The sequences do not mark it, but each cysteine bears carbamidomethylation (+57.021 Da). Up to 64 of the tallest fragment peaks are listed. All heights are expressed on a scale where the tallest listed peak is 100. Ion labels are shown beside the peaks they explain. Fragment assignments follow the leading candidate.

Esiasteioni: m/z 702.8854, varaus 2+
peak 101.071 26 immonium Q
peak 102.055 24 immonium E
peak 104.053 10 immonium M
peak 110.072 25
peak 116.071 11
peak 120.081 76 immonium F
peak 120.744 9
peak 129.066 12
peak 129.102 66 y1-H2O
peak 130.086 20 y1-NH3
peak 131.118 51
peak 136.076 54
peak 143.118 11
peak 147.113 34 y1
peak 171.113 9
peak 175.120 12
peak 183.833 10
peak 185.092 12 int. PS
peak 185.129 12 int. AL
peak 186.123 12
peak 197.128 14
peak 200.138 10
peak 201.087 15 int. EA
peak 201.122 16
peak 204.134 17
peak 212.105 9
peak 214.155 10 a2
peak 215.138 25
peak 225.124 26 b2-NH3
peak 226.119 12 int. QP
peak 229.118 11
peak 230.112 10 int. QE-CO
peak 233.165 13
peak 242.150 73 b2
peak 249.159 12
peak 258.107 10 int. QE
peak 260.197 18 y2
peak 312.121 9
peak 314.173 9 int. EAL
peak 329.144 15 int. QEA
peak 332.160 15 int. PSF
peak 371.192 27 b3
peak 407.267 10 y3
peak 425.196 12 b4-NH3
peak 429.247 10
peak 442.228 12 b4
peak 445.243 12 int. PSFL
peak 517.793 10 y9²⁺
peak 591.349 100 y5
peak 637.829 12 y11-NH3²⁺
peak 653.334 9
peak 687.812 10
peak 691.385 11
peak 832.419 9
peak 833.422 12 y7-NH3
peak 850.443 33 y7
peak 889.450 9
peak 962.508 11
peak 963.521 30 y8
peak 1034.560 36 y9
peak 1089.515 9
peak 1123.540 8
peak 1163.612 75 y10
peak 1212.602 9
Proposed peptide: IQEALMQPSFLK, very strong, 99%
Calculated monoisotopic mass: 1403.7483 Da | Share of listed intensity explained: 66% | Protein: CDP-glycerol:poly(Glycerophosphate) glycerophosphotransferase (ANACAC_00191, B0M989) | Observed mass: 1403.756 Da

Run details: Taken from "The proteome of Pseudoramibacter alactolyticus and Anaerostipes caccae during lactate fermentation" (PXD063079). The study covers Anaerostipes caccae and Pseudoramibacter alactolyticus. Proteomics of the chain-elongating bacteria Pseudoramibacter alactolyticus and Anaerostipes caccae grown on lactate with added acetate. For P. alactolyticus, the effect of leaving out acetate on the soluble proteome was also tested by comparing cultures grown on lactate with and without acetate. Sample conditions: material: cells; time: mid-exponential phase. Peptides were generated by digestion with trypsin. MS/MS on Q Exactive, fragmentation by HCD.